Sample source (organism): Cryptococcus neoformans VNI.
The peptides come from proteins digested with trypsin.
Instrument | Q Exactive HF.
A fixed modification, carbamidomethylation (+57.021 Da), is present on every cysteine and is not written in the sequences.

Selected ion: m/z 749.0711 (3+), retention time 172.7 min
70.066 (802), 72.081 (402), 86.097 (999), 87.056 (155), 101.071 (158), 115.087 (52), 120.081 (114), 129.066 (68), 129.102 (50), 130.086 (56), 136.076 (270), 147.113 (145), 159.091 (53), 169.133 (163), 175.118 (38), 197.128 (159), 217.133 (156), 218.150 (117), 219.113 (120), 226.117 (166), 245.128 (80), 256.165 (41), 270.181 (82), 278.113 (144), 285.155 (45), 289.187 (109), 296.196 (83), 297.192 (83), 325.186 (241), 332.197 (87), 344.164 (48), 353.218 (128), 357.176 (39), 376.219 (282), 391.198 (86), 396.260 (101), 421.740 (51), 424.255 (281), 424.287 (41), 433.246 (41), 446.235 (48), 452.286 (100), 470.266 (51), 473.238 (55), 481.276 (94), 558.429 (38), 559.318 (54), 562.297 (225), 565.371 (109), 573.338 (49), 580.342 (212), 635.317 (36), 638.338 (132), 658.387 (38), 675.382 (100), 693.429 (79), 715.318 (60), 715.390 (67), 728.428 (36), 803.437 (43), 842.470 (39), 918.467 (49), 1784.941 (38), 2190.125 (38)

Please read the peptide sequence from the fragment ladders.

Charge 3+ and m/z 749.0711 put the neutral mass of the precursor at 2244.191 Da.

The y series is read from the C-terminus and starts from water plus a proton (19.018):
y1 147.113: +128.095 = K
y2 218.150: +71.037 = A
y3 289.187: +71.037 = A
y4 376.219: +87.032 = S
y5 562.297: +186.078 = W
y6 675.382: +113.085 = L/I
y7 803.437: +128.055 = Q
y8 918.467: +115.030 = D
From the end of the y ladder to the whole peptide (MH+): 1326.73 = a gap (residues unknown)

b ladder as read from the N-terminus, with a proton (1.007) as the base:
b? 129.066: +128.059 = a gap that could be Q, or A + G
b? 226.117: +97.051 = P
b? 325.186: +99.069 = V
b? 424.255: +99.069 = V
b? 481.276: +57.021 = G
b? 580.342: +99.066 = V
b? 693.429: +113.087 = L/I

From b 693.429, y 918.467 and the neutral mass: 634.31 = a gap (residues unknown)

Together the steps give (128.059 Da)PVVGVL(634.31 Da)DQLWSAAK, with each open stretch written as its mass. Mass does not tell L from I, so L stands for either.

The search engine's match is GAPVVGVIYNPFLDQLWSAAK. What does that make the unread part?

128.059 = GA (calculated 128.059)
634.31 = YNPFL (calculated 634.311)
The whole peptide comes to 2244.194 Da, against 2244.191 measured.

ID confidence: 0.99
Peaks accounted for: 86.10 (immonium L/I) | 70.07 (immonium P) | 72.08 (immonium V) | 376.22 (y4) | 424.26 (b5) | 136.08 (immonium Y) | 325.19 (b4) | 562.30 (y5) | 580.34 (b7) | 226.12 (b3) | 169.13 (int(PV-CO)) | 197.13 (int(PV)) | 101.07 (a2) | 217.13 (int(PF-CO)) | 87.06 (immonium N) | 147.11 (y1) | 278.11 (int(YN)) | 638.34 (y11 2+) | 353.22 (int(PVVG)) | 218.15 (y2) | 120.08 (immonium F) | 565.37 (int(PVVGVI)) | 289.19 (y3) | 396.26 (a5) | 452.29 (int(PVVGV)) | 675.38 (y6) | 481.28 (b6) | 391.20 (int(IYN)) | 296.20 (int(PVV)) | 297.19 (a4) | 270.18 (int(GVI)) | 245.13 (int(PF)) | 693.43 (b8) | 129.07 (b2) | 130.09 (y1-NH3) | 473.24 (int(PFLD)) | 159.09 (immonium W) | 129.10 (y1-H2O) | 918.47 (y8) | 803.44 (y7) | 256.17 (int(VVG)) | 433.25 (int(GVIY)) | 357.18 (int(LDQ))